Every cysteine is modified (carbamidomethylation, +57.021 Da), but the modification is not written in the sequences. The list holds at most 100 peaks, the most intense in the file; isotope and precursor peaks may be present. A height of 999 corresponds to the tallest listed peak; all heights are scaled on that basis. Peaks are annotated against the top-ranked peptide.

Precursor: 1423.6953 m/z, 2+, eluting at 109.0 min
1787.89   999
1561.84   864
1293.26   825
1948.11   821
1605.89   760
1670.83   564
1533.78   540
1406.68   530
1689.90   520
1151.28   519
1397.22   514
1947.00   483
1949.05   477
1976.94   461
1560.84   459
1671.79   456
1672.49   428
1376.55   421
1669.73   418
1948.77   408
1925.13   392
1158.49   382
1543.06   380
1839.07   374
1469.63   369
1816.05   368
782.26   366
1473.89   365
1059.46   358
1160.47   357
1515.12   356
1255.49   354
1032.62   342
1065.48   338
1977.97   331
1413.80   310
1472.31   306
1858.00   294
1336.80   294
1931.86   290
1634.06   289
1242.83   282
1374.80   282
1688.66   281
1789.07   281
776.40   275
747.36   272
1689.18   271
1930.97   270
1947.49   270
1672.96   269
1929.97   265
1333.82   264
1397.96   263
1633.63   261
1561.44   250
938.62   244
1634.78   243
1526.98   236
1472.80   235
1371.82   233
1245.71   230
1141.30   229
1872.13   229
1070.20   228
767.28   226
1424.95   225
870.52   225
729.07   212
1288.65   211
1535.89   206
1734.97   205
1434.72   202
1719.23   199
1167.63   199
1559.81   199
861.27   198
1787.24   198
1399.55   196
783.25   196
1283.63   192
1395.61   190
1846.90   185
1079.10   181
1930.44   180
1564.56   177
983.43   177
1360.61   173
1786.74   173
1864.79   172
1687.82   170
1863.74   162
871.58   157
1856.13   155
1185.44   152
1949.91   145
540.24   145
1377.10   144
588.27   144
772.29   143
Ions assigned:
870.52  y7+
983.43  y8+
1472.80  y13+
1559.81  y14+
1688.66  y15+
1787.89  y16+
1948.11  y17+
1059.46  b11+
1158.49  b12+
1374.80  b14+
1633.63  b17+
1734.97  b18+
1863.74  b19+
1976.94  b20+
1929.97  y17-H2O+
782.26  b9-H2O+
1846.90  b19-NH3+
772.29  a9+
783.25  b9-H2O+ isotope
1789.07  y16+ isotope
1864.79  b19+ isotope
1977.97  b20+ isotope
Proposed peptide: SALELSGAAVCVQ[Deamidated]SGTTTELNLADYFK
Match probability: 0.75
Could also be: anything else, probability 0.25
Observed mass: 2845.376 Da

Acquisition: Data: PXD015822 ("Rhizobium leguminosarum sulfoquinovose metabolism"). Organism of origin: Rhizobium cf. leguminosarum. The digest was prepared with trypsin. Recorded with CID fragmentation (instrument: LTQ Orbitrap Elite). Expect fragment mass errors of up to 0.5 m/z.